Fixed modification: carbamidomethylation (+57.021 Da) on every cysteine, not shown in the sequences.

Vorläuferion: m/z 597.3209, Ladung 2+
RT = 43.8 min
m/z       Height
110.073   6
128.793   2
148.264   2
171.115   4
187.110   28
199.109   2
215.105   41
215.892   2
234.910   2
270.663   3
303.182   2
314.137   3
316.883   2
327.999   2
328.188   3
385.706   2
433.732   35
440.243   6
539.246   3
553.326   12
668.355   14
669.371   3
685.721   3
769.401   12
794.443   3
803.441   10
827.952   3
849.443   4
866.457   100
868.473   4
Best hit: DVIPTDIHQR - 0.99
Explained intensity: 85% | Cleavages seen: 7 of 9 | Source protein: Fructose-1,6-bisphosphatase 1 (FBP1, P09467) | Residues: 305-314 | Taxon: Homo sapiens
Marked peaks: 303.182 y2; 440.243 y3; 553.326 y4; 668.355 y5; 769.401 y6; 866.457 y7; 433.732 y7(2+); 215.105 b2; 328.188 b3; 849.443 y7-NH3; 187.110 a2; 171.115 internal PT-CO; 199.109 internal PT; 314.137 internal PTD; 110.073 imm. H

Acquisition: The sample comes from Homo sapiens. Note that fragmentation was by HCD.